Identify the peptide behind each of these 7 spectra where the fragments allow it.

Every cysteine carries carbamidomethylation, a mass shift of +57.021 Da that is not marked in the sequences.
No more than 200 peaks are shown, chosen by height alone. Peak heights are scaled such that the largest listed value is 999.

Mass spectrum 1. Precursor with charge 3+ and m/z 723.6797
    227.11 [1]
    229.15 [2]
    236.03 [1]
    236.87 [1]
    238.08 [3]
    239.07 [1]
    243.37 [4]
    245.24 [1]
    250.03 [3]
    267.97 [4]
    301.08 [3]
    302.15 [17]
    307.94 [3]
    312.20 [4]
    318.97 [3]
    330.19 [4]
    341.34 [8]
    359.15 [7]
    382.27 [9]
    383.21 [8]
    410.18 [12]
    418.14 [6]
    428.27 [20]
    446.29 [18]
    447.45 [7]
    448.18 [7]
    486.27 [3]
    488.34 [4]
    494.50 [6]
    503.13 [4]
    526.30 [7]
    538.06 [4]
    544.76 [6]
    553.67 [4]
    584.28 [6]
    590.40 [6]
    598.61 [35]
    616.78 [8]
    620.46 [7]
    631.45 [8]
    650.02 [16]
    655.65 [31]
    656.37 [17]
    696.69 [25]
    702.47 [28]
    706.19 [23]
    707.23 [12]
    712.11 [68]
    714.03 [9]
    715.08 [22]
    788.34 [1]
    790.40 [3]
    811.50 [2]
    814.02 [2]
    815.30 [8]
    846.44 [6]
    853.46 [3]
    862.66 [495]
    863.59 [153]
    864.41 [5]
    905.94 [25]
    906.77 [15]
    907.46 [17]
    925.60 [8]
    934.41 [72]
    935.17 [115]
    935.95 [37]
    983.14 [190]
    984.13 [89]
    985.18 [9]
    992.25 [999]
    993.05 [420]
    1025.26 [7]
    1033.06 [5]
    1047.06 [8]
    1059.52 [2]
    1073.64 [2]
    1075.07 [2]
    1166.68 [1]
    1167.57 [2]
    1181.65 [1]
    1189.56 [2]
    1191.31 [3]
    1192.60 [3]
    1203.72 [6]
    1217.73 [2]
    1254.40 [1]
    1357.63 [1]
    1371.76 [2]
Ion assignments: 862.66: y15++, 905.94: y16++ +S, 934.41: y17++ +G, 992.25: y18++ +D, 983.14: y18-H2O++
Likeliest peptide: SVDGSPTTAFTVLECEGSRR
Confidence in the match: tentative
Precursor neutral mass: 2168.017 Da

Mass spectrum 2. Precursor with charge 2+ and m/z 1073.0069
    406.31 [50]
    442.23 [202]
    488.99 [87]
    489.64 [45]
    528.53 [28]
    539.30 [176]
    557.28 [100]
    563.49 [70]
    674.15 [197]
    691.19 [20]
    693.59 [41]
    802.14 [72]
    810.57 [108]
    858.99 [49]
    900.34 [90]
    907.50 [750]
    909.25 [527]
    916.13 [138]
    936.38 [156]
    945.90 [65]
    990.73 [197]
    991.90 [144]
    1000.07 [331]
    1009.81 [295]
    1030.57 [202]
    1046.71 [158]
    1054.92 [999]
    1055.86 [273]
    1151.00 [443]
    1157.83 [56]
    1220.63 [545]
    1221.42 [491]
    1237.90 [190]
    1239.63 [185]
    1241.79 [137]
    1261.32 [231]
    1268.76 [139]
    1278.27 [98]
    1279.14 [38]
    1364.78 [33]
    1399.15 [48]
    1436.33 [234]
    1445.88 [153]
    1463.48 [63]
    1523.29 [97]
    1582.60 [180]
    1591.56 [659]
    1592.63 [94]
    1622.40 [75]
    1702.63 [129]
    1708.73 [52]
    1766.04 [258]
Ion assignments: 563.49: y6, 691.19: y7 +Q, 907.50: y9 +SE, 1591.56: y15, 909.25: y17++ +PK, 1582.60: b14, 1000.07: b19++, 674.15: y7-NH3, 1702.63: y16-NH3, 1220.63: b11-H2O, 1708.73: b16-H2O, 1592.63: y15 13C
Likeliest peptide: EQAPKPSEQKDSEQGSGQSK
Confidence in the match: good
Modified residues: none
Molecular formula: C86H141N27O37
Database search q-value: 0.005
Protein's organism: Homo sapiens
Precursor neutral mass: 2143.999 Da

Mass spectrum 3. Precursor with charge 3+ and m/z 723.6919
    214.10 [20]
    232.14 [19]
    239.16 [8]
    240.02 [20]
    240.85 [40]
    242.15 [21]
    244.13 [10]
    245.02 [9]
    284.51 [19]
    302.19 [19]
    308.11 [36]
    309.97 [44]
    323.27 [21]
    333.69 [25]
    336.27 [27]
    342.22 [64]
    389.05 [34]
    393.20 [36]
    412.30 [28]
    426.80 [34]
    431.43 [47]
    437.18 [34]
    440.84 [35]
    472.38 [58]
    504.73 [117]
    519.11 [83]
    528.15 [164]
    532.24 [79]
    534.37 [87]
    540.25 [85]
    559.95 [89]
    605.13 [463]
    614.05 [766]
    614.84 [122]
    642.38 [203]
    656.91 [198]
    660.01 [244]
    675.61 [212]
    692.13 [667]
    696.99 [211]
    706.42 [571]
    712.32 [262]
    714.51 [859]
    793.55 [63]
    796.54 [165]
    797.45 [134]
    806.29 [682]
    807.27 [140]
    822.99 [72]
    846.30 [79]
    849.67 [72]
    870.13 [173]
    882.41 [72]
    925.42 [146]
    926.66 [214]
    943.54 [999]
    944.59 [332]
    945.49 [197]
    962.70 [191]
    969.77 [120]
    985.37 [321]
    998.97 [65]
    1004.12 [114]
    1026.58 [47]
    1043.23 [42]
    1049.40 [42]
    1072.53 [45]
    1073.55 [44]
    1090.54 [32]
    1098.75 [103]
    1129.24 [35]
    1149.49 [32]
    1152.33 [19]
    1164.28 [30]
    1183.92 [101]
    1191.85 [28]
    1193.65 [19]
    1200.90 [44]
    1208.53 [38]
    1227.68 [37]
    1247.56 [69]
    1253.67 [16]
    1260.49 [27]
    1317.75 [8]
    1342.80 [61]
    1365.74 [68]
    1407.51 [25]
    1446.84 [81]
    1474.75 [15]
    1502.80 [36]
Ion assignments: 846.30: y7, 943.54: y8 +P, 472.38: y8++, 1072.53: y9 +E, 806.29: y14++, 870.13: y15++ +K, 985.37: y17++ +TE, 302.19: b3 +AET, 614.05: b11++, 962.70: b17++, 642.38: b17+++, 540.25: b10-H2O++, 1208.53: b11-H2O, 605.13: b11-H2O++, 528.15: y9-H2O++ or y9-NH3++, 925.42: y8-H2O or y16-H2O++, 944.59: y8 13C
Likeliest peptide: AETEKPANQKEPTTCHTVK
Confidence in the match: firm
Modified residues: only the fixed ones
Molecular formula: C90H149N27O33S
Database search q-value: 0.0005
Protein's organism: Homo sapiens
Precursor neutral mass: 2168.054 Da

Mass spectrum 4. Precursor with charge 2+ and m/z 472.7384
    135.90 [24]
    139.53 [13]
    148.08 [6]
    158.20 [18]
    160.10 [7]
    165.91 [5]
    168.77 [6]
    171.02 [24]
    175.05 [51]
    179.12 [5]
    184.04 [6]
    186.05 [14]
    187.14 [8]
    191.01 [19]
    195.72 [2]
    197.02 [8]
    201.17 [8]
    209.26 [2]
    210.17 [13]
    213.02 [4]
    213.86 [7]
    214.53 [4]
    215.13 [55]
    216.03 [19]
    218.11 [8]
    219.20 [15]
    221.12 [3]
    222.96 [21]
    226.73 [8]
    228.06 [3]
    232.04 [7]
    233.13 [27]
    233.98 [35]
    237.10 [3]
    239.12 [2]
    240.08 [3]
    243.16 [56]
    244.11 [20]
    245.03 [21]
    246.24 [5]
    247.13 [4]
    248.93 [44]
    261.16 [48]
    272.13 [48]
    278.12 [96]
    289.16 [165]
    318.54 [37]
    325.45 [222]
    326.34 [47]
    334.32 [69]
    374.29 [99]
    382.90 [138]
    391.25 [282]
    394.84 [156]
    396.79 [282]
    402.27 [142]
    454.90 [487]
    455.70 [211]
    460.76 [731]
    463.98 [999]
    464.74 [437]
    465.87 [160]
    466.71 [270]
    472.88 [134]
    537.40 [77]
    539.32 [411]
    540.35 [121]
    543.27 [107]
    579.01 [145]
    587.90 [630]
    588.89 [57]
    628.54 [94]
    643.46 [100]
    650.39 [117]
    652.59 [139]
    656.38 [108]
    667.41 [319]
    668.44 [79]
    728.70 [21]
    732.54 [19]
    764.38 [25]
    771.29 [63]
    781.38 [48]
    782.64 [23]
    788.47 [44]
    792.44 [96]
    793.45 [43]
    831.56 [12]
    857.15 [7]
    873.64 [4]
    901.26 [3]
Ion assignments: 175.05: y1 +R, 289.16: y2 +N, 402.27: y3 +I, 539.32: y4 +H, 667.41: y5 +Q, 334.32: y5++, 781.38: y6 +N, 391.25: y6++, 278.12: b2 +YN, 543.27: b4 +QH, 656.38: b5 +I, 650.39: y5-NH3, 764.38: y6-NH3, 261.16: b2-NH3, 463.98: p-H2O++, 540.35: y4 13C, 668.44: y5 13C
Likeliest peptide: YNQHINR
Confidence in the match: firm
Modified residues: none
Molecular formula: C40H61N15O12
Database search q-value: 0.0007
Protein's organism: Homo sapiens
Precursor neutral mass: 943.462 Da

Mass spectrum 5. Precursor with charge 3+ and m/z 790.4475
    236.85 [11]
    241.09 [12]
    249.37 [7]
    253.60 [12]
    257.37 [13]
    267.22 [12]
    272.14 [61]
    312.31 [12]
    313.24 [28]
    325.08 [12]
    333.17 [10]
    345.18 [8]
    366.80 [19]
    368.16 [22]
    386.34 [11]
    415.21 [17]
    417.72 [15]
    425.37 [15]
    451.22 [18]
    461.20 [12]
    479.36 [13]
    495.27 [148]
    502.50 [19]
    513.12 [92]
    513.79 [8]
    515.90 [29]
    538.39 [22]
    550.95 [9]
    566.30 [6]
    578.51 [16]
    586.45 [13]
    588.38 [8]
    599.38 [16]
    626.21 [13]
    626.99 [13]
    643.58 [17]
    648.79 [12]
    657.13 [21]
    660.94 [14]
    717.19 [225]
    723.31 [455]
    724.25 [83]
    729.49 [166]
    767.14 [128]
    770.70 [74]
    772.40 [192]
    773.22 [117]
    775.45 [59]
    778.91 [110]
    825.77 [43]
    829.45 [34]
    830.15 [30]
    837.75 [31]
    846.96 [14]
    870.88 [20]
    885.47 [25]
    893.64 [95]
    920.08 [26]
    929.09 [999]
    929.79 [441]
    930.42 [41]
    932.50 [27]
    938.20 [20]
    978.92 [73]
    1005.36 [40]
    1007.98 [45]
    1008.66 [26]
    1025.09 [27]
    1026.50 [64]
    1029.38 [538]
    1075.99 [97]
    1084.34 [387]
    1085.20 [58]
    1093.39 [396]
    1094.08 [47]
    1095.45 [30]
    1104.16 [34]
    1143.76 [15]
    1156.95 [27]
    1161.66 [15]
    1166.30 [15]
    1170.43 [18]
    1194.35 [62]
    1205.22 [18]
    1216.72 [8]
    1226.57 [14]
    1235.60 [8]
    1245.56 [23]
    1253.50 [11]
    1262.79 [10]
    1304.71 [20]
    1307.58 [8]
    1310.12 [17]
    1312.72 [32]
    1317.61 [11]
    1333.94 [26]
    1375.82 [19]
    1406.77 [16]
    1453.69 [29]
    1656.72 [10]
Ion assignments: 515.90: y13+++, 829.45: y14++ +L, 893.64: y15++ +Q, 929.09: y16++ +A, 978.92: y17++ +V, 1029.38: y18++ +T, 1093.39: y19++ +Q, 729.49: y19+++, 767.14: y20+++ +L, 313.24: b3 +ALQ, 513.12: b5 +TV, 920.08: y16-H2O++, 1084.34: y19-H2O++, 723.31: y19-H2O+++, 495.27: b5-H2O
Likeliest peptide: ALQTVAQLILELIEKQETSNK
Confidence in the match: firm
Modified residues: none
Molecular formula: C104H181N27O35
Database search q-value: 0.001
Protein's organism: Homo sapiens
Precursor neutral mass: 2368.321 Da

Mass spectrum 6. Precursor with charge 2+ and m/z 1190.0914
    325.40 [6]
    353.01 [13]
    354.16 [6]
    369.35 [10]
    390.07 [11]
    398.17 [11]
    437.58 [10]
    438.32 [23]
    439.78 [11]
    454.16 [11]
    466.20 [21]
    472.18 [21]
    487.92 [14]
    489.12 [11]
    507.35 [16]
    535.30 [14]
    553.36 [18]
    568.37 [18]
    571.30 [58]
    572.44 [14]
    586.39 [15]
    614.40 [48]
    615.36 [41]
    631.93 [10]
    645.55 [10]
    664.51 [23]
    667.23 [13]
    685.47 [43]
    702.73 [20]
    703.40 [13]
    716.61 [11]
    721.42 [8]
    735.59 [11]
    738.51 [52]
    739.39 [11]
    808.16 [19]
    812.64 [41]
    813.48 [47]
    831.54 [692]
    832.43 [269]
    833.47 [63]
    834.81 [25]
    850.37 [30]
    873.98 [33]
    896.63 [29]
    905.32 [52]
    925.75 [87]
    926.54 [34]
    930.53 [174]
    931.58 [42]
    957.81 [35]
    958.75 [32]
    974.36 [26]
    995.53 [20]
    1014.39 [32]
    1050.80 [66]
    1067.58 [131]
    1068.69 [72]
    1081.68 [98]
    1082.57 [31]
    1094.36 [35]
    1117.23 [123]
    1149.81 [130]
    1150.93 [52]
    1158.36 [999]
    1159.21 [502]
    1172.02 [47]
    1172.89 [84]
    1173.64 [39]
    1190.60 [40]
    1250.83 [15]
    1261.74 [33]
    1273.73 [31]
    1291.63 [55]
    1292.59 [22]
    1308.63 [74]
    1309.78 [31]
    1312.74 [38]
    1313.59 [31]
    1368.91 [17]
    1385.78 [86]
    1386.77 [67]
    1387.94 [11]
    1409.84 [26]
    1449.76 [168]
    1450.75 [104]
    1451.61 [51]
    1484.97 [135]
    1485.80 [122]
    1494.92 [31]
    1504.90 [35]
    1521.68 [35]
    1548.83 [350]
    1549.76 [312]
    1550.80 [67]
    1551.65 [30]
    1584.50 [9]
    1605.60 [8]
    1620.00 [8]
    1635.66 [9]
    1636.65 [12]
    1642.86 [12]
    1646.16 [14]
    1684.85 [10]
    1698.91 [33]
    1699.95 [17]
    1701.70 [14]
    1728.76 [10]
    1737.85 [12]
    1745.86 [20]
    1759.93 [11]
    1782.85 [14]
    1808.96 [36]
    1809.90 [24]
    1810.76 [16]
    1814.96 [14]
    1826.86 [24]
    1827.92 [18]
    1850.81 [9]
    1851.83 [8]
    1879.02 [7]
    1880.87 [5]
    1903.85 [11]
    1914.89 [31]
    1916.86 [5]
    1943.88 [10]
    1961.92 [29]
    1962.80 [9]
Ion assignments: 571.30: y5, 831.54: y7 +PY, 930.53: y8 +V, 1067.58: y9 +H, 1308.63: y11 +QL, 1494.92: y13 +SV, 1698.91: y15 +GM[+15.9949], 1826.86: y16 +Q, 738.51: b8, 1312.74: b13, 1449.76: b14 +H, 1548.83: b15 +V, 1081.68: b20++, 1117.23: b21++ +A, 813.48: y7-H2O, 1291.63: y11-NH3, 664.51: b7-NH3, 438.32: a5, 572.44: y5 13C, 739.39: b8 13C, 832.43: y7 13C, 931.58: y8 13C, 1068.69: y9 13C, 1292.59: y11-NH3 13C, 1309.78: y11 13C, 1313.59: b13 13C, 1450.75: b14 13C, 1549.76: b15 13C, 1699.95: y15 13C, 1827.92: y16 13C
Likeliest peptide: [-17.0265]-QIGAISQGM[+15.9949]SVQLHVPYSEHAK
Confidence in the match: firm
Modified residues: cyclisation to pyroglutamate on the N-terminus and oxidation on M9
Molecular formula: C104H163N29O33S
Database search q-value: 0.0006
Protein's organism: Homo sapiens
Precursor neutral mass: 2378.168 Da

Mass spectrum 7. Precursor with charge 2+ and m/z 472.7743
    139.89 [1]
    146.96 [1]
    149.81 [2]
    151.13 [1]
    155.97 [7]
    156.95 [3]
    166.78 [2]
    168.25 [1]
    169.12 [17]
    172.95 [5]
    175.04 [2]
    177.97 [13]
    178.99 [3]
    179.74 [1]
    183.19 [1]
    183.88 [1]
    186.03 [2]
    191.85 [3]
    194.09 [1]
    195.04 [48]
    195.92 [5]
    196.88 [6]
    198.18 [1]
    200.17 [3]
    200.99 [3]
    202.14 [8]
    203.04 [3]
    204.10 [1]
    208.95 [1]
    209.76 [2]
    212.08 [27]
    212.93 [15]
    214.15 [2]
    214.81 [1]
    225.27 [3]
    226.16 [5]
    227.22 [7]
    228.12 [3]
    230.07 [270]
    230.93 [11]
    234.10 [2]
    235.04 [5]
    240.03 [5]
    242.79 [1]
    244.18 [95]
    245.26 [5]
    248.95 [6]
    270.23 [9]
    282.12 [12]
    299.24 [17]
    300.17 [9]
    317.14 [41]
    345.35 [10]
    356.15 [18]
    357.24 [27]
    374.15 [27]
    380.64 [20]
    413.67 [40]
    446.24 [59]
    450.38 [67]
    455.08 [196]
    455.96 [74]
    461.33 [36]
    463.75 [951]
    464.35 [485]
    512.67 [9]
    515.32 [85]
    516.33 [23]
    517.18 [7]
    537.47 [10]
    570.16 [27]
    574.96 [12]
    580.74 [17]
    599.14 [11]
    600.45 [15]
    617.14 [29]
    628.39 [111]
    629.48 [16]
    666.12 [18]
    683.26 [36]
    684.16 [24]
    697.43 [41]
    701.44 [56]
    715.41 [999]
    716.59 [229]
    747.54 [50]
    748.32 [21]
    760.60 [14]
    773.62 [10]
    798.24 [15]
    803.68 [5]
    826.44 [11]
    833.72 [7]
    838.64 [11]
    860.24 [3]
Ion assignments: 244.18: y2 +PK, 357.24: y3 +L, 515.32: y5 +SA, 628.39: y6 +L, 715.41: y7 +S, 230.07: b2 +TQ, 317.14: b3 +S, 701.44: b7, 697.43: y7-H2O, 212.08: b2-H2O, 463.75: p-H2O++, 516.33: y5 13C, 629.48: y6 13C, 716.59: y7 13C
Likeliest peptide: TQSLSALPK
Confidence in the match: firm
Modified residues: none
Molecular formula: C41H73N11O14
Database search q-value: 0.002
Protein's organism: Homo sapiens
Precursor neutral mass: 943.534 Da

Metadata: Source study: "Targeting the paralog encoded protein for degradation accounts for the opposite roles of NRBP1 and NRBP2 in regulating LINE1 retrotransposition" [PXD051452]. Organism(s): Homo sapiens. Digestion enzyme: trypsin. Fragments were measured at unit resolution, so match them within 0.5 m/z.